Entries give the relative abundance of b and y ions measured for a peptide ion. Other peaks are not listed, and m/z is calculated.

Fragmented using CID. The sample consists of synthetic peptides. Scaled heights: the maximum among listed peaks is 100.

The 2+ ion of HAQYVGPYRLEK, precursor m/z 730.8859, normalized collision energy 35
209.103 17 (b_2)
328.661 2 (b_6++)
337.162 10 (b_3)
389.239 8 (y_3)
403.232 4 (y_6++)
431.743 4 (y_7++)
481.277 2 (y_8++)
500.225 27 (b_4)
536.770 15 (b_9++)
545.341 10 (y_4)
562.809 6 (y_9++)
593.312 25 (b_10++)
599.294 73 (b_5)
626.838 13 (y_10++)
656.315 29 (b_6)
657.833 79 (b_11++)
662.356 40 (y_11++)
708.404 48 (y_5)
753.368 2 (b_7)
805.457 37 (y_6)
862.478 100 (y_7)
916.431 10 (b_8)
961.547 48 (y_8)
1072.532 10 (b_9)
1124.610 67 (y_9)
1185.616 10 (b_10)
1252.668 62 (y_10)
1314.659 10 (b_11)
1323.706 13 (y_11)

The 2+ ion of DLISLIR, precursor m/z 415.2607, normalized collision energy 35
175.119 5 (y_1)
229.118 53 (b_2)
288.203 10 (y_2)
301.205 7 (y_5++)
342.202 43 (b_3)
357.747 2 (y_6++)
401.287 11 (y_3)
429.234 5 (b_4)
488.319 100 (y_4)
542.318 4 (b_5)
601.403 95 (y_5)
655.403 4 (b_6)

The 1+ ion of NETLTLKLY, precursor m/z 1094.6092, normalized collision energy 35
345.140 1 (b_3)
423.260 9 (y_3)
458.225 2 (b_4)
536.344 4 (y_4)
559.272 6 (b_5)
637.392 16 (y_5)
672.356 12 (b_6)
750.476 3 (y_6)
800.451 8 (b_7)
851.524 6 (y_7)
913.535 100 (b_8)

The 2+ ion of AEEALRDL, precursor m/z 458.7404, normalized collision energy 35
132.102 2 (y_1)
201.087 76 (b_2)
247.129 24 (y_2)
258.661 2 (y_4++)
330.130 22 (b_3)
335.680 3 (b_6++)
358.701 10 (y_6++)
393.193 13 (b_7++)
401.167 20 (b_4)
403.230 37 (y_3)
423.222 23 (y_7++)
514.251 18 (b_5)
516.314 39 (y_4)
587.351 46 (y_5)
670.352 35 (b_6)
716.394 100 (y_6)
785.379 13 (b_7)
845.436 1 (y_7)

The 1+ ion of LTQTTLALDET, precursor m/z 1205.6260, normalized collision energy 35
545.293 3 (b_5)
548.256 2 (y_5)
658.377 21 (b_6)
661.340 8 (y_6)
729.414 34 (b_7)
762.388 8 (y_7)
842.498 63 (b_8)
863.436 5 (y_8)
957.525 55 (b_9)
991.494 7 (y_9)
1086.568 100 (b_10)

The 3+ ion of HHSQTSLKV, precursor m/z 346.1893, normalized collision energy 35
118.086 21 (y_1)
181.582 11 (b_3++)
223.652 11 (y_4++)
245.611 53 (b_4++)
246.181 16 (y_2)
274.176 21 (y_5++)
275.125 32 (b_2)
296.135 42 (b_5++)
338.205 100 (y_6++)
359.265 16 (y_3)
381.721 11 (y_7++)
446.297 58 (y_4)
450.251 21 (y_8++)
460.241 42 (b_8++)
490.216 16 (b_4)
547.345 53 (y_5)

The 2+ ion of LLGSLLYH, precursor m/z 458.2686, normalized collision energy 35
156.077 3 (y_1)
227.175 31 (b_2)
284.197 2 (b_3)
319.140 3 (y_2)
371.229 4 (b_4)
401.727 3 (y_7++)
432.224 7 (y_3)
484.313 3 (b_5)
545.308 5 (y_4)
597.397 2 (b_6)
632.340 3 (y_5)
689.362 100 (y_6)
760.460 2 (b_7)
802.446 4 (y_7)

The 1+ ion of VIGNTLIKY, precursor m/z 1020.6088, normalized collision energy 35
310.176 21 (y_2)
384.224 8 (b_4)
423.260 21 (y_3)
485.272 29 (b_5)
536.344 33 (y_4)
598.356 100 (b_6)
637.392 21 (y_5)
711.440 79 (b_7)
751.435 12 (y_6)
808.456 88 (y_7)
839.535 88 (b_8)
921.540 12 (y_8)

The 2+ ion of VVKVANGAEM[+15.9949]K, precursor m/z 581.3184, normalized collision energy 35
199.144 3 (b_2)
294.148 10 (y_2)
327.239 7 (b_3)
426.307 30 (b_4)
482.250 100 (y_9++)
494.228 3 (y_4)
497.345 9 (b_5)
508.266 7 (b_10++)
531.784 24 (y_10++)
551.249 27 (y_5)
611.388 4 (b_6)
665.292 19 (y_6)
736.329 67 (y_7)
739.446 3 (b_8)
835.398 66 (y_8)
868.489 10 (b_9)
963.493 20 (y_9)
1015.524 6 (b_10)

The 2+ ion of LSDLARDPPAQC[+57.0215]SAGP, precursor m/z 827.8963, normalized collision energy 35
316.150 2 (b_3)
331.161 1 (y_4)
491.192 8 (y_5)
500.271 2 (b_5)
613.783 1 (y_12++)
619.250 7 (y_6)
656.373 18 (b_6)
662.819 5 (b_12++)
670.325 7 (y_13++)
706.335 10 (b_13++)
727.838 3 (y_14++)
741.854 61 (b_14++)
770.365 100 (b_15++)
771.400 80 (b_7)
787.340 12 (y_8)
868.452 10 (b_8)
884.393 60 (y_9)
965.505 2 (b_9)
999.420 12 (y_10)
1036.542 17 (b_10)
1155.521 9 (y_11)
1164.601 20 (b_11)
1226.558 4 (y_12)
1324.631 6 (b_12)
1411.663 4 (b_13)
1482.701 3 (b_14)

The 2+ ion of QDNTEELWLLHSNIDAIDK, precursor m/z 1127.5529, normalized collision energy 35
375.224 6 (y_3)
446.261 44 (y_4)
561.288 19 (y_5)
588.226 6 (b_5)
674.372 6 (y_6)
769.422 6 (y_13++)
788.415 14 (y_7)
830.353 6 (b_7)
833.944 14 (y_14++)
847.413 3 (b_14++)
875.447 58 (y_8)
898.465 3 (y_15++)
904.926 3 (b_15++)
940.445 8 (b_16++)
996.987 14 (b_17++)
1006.010 81 (y_17++)
1012.506 100 (y_9)
1016.432 6 (b_8)
1054.500 6 (b_18++)
1063.524 6 (y_18++)
1125.590 6 (y_10)
1238.674 56 (y_11)
1242.600 6 (b_10)
1379.659 11 (b_11)
1424.753 39 (y_12)
1466.691 3 (b_12)
1537.837 11 (y_13)
1666.880 8 (y_14)
1693.818 3 (b_14)
1808.845 11 (b_15)
1879.882 3 (b_16)
1992.966 3 (b_17)